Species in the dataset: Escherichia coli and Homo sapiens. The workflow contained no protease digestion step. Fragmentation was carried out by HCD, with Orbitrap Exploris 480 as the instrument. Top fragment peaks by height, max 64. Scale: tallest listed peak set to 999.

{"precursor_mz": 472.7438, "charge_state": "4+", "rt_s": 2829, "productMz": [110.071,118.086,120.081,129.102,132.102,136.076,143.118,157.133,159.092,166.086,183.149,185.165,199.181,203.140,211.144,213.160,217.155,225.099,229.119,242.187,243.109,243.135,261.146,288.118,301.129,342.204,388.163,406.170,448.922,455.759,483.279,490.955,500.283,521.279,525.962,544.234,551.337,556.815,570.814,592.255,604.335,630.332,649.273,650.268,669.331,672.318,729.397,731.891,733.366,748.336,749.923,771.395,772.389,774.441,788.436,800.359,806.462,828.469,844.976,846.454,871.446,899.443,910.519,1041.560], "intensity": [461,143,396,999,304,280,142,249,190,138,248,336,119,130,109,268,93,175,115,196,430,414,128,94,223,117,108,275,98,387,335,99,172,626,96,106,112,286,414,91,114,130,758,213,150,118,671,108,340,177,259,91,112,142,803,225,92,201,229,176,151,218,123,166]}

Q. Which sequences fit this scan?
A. LKQTGRPEMVVGWYHS
Reliability: 0.99

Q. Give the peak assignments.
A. 110.071 is imm(H) | 136.076 is imm(Y) | 159.092 is imm(W) | 225.099 is y2-H2O | 242.187 is b2 | 243.109 is y2 | 388.163 is y3-H2O | 406.170 is y3 | 455.759 is b8++ | 521.279 is b9++ | 544.234 is int(GWYH) | 570.814 is b10++ | 592.255 is y4 | 649.273 is y5 | 672.318 is y11-NH3++ | 748.336 is y6 | 910.519 is b8 | 1041.560 is b9

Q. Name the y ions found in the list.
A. y2, y3, y4, y5 and y6.